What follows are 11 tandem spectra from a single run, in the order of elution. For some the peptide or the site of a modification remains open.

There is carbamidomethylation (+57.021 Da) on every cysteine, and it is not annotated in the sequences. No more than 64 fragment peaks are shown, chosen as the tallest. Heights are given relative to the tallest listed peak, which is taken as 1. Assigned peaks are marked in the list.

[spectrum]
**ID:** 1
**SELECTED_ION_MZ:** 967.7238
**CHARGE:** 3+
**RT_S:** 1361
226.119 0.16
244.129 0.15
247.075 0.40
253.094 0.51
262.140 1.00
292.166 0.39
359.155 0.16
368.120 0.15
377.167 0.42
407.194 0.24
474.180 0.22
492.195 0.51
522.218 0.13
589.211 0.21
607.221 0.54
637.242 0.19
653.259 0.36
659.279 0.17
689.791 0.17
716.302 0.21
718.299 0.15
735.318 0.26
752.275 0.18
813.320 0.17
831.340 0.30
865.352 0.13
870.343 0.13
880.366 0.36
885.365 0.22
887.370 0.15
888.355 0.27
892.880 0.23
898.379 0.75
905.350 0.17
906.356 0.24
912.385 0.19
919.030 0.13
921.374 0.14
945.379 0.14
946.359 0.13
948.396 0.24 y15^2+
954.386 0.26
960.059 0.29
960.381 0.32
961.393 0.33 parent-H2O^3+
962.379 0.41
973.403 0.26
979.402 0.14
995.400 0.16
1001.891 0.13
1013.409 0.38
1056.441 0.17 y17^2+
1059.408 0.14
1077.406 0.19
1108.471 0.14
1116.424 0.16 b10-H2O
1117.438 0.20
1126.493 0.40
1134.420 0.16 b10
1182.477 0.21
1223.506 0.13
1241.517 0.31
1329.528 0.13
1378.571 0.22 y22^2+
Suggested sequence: SGCEAFHTDELCCRGHYNSPNTCK with an M+1 precursor, probability 55%; something unlisted, probability 45%
Neutral mass: 2900.150 Da (M+1 peak)

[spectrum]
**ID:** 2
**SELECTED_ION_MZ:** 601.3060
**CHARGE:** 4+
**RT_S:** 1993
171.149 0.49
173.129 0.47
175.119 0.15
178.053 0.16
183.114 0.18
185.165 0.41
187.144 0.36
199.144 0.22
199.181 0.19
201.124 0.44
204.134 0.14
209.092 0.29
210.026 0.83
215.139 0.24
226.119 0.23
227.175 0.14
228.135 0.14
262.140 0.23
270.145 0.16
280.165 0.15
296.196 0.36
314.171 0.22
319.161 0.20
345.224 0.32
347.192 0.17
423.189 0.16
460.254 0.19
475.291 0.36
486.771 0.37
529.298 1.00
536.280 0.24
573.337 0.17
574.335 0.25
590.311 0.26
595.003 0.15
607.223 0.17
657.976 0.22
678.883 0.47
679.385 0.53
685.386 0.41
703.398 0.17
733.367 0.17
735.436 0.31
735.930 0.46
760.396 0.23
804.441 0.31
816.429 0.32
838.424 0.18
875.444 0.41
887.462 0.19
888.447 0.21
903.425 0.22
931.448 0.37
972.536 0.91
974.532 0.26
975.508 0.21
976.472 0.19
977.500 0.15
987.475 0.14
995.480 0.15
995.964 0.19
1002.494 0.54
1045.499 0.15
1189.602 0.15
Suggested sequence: none found
Neutral mass: 2401.195 Da

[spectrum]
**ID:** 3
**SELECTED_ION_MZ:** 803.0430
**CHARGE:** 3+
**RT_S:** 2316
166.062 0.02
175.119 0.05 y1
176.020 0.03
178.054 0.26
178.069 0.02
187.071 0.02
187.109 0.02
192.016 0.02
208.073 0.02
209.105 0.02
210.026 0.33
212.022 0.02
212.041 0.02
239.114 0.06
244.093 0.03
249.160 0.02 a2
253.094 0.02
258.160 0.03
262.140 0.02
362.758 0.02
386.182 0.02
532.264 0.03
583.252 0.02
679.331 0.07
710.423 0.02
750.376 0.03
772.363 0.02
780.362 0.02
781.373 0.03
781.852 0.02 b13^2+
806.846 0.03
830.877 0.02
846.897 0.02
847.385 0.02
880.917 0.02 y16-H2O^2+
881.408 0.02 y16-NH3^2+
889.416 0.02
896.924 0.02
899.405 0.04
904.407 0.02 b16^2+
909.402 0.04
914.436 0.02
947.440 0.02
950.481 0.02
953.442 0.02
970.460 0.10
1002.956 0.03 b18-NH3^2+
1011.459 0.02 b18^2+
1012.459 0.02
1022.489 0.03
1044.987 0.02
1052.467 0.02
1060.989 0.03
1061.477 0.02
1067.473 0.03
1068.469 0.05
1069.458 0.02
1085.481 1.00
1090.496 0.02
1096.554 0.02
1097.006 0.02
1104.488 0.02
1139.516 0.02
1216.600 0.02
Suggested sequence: YLHQSYDKTN[-17.0265]EEAGTSLTPNR, probability 25%; YLHQ[-17.0265]SYDKTNEEAGTSLTPNR, probability 5%; something unlisted, probability 70%
Neutral mass: 2406.107 Da

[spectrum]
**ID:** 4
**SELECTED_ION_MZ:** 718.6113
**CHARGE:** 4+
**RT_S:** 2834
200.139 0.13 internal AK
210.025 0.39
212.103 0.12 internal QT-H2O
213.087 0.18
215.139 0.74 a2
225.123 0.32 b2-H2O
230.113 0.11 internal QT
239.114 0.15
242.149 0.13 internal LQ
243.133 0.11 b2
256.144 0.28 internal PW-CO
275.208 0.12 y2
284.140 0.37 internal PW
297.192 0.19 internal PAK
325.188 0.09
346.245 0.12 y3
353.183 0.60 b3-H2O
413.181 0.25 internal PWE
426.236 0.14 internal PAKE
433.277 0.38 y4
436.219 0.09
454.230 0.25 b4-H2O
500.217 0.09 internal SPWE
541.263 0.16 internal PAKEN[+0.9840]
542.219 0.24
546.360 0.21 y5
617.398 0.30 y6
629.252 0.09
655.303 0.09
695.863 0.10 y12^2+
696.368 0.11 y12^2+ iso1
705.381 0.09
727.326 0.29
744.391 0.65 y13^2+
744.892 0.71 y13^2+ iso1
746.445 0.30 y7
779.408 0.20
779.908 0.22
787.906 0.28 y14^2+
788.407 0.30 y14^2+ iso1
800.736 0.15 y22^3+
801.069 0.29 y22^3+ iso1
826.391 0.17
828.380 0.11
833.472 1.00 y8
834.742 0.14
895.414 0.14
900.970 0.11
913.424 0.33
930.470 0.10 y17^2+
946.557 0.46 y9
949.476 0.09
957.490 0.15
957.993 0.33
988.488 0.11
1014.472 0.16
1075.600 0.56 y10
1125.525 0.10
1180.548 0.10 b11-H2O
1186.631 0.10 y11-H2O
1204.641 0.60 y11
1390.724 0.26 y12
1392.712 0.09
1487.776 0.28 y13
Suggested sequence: ELQTPAKEN[+0.9840]GEVSPWEELSEALSAKK, probability 85%; something unlisted, probability 15%
Chemical formula: C125H199N31O46
Error: -0.9 ppm
Explained intensity: 73%
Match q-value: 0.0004
Protein match: Coilin (COIL, Q8RWK8)
Neutral mass: 2870.416 Da

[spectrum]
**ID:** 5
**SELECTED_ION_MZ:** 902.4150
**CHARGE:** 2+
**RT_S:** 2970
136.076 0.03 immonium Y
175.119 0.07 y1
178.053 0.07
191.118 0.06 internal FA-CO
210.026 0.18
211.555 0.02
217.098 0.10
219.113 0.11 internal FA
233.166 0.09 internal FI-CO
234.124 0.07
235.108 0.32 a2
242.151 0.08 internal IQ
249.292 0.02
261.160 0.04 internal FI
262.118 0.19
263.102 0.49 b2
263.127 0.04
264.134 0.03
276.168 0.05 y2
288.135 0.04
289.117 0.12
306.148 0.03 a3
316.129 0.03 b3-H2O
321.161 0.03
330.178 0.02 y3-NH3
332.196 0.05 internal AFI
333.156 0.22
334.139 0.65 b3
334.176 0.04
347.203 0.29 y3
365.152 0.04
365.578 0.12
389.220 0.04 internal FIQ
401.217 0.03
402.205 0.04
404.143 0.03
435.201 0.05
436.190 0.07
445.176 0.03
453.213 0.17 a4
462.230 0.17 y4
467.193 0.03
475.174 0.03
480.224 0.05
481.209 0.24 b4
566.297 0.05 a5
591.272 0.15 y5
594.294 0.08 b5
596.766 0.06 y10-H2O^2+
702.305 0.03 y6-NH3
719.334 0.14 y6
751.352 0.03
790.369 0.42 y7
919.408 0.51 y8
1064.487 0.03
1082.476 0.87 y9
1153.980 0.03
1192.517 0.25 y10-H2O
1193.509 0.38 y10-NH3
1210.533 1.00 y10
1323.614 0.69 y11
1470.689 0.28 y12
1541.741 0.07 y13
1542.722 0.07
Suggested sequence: N[+0.9840]FAFIQYEAQEDATR, probability 98%
Chemical formula: C80H114N20O28
Error: +2.4 ppm
Explained intensity: 81%
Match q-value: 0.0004
Neutral mass: 1802.815 Da

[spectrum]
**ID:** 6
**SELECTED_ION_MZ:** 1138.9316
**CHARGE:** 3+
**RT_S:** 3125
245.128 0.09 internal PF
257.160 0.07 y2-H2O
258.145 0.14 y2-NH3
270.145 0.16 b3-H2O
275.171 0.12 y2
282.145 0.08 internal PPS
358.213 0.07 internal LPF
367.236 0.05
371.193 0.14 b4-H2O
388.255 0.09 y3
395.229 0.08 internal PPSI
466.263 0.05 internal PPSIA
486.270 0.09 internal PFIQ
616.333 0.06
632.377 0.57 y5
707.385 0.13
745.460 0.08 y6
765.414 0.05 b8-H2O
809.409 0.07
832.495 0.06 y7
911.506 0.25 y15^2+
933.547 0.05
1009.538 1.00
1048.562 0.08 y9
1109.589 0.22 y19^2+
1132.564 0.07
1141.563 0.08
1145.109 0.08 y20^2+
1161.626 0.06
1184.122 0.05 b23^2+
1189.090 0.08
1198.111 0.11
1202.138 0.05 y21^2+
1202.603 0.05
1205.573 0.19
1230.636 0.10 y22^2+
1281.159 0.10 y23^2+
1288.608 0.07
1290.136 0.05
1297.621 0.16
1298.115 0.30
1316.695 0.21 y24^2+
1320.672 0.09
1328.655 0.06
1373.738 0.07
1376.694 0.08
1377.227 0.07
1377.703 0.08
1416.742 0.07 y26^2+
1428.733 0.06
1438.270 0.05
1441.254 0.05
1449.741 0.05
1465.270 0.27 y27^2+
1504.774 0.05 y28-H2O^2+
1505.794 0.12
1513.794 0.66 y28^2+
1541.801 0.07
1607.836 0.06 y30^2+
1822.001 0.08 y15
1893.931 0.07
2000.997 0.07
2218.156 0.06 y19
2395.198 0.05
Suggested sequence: TVSTPPSIATGNAPSPDYRVEILSESLPFIQK, probability 99%
Chemical formula: C153H244N38O50
Error: +0.3 ppm
Explained intensity: 55%
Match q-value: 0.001
Neutral mass: 3413.773 Da

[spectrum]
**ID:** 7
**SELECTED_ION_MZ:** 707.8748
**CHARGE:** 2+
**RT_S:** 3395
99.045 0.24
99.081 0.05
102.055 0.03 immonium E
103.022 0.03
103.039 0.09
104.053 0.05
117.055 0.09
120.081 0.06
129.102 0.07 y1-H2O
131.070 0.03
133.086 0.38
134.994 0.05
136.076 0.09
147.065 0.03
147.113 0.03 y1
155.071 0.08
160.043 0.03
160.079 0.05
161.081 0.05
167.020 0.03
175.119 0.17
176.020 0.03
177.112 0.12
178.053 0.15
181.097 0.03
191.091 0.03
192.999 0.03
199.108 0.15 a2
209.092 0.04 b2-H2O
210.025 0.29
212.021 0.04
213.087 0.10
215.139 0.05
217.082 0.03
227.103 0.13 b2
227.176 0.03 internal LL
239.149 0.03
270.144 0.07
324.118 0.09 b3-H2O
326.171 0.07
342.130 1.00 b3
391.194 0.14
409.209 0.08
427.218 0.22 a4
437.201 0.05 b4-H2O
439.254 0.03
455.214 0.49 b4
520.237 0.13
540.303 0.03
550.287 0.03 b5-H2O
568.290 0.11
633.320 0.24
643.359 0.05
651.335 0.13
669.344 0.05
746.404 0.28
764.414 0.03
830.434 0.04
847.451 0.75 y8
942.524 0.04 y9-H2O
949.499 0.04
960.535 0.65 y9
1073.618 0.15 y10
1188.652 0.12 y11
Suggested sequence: PEDLLQSIVSGEK, probability 55%; something unlisted, probability 45%
Neutral mass: 1413.735 Da

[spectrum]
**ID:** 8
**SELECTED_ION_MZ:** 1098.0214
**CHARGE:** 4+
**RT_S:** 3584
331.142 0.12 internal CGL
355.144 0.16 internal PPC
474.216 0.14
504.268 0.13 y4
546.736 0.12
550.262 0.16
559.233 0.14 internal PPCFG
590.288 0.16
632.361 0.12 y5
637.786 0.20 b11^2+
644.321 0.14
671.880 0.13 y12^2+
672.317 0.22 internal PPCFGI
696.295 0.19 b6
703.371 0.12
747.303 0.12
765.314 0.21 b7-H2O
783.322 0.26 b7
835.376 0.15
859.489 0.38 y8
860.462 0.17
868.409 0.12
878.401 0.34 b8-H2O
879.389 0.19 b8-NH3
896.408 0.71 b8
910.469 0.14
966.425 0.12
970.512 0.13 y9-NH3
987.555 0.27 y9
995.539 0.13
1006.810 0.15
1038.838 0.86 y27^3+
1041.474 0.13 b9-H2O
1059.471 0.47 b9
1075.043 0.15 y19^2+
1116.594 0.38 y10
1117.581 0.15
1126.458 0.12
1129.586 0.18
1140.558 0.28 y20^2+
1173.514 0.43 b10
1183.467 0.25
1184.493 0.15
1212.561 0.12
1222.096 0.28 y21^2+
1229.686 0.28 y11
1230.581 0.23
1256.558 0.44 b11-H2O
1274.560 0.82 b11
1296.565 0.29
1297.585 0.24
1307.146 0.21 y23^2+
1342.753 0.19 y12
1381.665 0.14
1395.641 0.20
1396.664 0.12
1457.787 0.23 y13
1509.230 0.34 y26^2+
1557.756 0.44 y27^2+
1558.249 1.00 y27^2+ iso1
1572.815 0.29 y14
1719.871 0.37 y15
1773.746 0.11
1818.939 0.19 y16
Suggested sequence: IHDENSSLYNTPPCFGIYMCGLVFDDLLEQGGLKEVEK with an M+1 precursor, probability 99%
Chemical formula: C194H295N47O63S3
Explained intensity: 73%
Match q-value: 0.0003
Neutral mass: 4388.056 Da (M+1 peak)

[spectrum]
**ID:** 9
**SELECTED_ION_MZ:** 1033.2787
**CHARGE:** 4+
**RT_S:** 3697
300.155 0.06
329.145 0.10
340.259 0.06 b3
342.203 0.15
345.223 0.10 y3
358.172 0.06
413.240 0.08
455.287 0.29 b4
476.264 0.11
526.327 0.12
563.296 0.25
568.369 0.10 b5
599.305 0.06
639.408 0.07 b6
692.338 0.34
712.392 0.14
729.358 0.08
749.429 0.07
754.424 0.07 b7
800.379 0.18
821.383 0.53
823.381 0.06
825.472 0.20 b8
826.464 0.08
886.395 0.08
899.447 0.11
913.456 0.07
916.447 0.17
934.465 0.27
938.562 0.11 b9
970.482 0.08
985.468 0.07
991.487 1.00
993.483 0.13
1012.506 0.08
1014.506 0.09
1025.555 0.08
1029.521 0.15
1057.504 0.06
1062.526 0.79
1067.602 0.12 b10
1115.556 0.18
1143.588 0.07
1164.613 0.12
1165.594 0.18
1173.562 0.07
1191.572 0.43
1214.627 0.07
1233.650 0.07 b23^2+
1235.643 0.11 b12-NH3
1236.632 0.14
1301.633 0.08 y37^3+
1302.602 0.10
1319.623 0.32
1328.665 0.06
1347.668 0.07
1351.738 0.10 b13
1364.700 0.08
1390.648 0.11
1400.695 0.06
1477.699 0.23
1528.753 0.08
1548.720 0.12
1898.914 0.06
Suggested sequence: ILLDIADALEANVTTIKAENELDVASAQEAGLEESM[+15.9949]VAR with an M+1 precursor, probability 85%; something unlisted, probability 15%
Chemical formula: C175H294N46O66S
Explained intensity: 15%
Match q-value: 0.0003
Neutral mass: 4129.086 Da (M+1 peak)

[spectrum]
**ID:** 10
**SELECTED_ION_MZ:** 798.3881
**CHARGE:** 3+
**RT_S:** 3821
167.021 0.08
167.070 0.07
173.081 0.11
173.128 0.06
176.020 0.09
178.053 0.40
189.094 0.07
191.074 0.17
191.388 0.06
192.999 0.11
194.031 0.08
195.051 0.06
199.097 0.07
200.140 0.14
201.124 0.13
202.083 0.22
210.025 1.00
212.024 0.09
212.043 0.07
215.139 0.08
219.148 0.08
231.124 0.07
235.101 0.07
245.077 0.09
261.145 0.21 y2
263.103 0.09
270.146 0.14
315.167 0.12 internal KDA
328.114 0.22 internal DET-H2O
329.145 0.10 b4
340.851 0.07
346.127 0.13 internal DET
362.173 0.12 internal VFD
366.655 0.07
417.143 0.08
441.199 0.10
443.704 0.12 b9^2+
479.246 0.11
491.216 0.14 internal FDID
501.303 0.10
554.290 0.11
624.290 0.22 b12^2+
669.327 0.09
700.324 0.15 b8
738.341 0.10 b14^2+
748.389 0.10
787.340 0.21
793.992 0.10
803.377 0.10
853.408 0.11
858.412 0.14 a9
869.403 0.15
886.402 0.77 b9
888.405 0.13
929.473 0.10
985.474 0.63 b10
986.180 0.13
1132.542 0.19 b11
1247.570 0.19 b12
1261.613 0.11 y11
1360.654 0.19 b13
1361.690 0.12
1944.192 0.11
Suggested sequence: VGGDGKDAWVFDIDETLLSNIE, probability 90%
Chemical formula: C106H161N25O38
Error: -0.4 ppm
Explained intensity: 40%
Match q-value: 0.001
Neutral mass: 2392.142 Da

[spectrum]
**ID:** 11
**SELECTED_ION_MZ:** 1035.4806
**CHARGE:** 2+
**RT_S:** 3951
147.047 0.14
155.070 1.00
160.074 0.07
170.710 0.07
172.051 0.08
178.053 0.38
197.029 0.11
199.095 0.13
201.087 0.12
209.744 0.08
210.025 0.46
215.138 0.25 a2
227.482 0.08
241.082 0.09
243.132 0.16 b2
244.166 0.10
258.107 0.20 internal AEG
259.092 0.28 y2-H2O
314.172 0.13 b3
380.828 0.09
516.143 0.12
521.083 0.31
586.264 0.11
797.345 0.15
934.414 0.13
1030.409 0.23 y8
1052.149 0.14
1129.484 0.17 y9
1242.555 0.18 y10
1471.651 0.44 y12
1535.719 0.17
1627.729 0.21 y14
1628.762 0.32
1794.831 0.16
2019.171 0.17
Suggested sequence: EIAEGVTQIVQMLETEEE + a sodium ion in place of a proton (+21.982 Da) (site open), probability 40%; something unlisted, probability 60%
Neutral mass: 2068.947 Da

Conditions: Biological source: Arabidopsis thaliana. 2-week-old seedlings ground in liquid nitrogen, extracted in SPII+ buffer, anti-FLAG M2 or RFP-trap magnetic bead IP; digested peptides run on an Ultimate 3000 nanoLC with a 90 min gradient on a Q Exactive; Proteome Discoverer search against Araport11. Conditions of this sample: strain: Col-0; material: seedlings; time: 2 weeks old. Enzyme used for proteolysis: trypsin. Acquisition details: instrument Q Exactive, fragmentation HCD.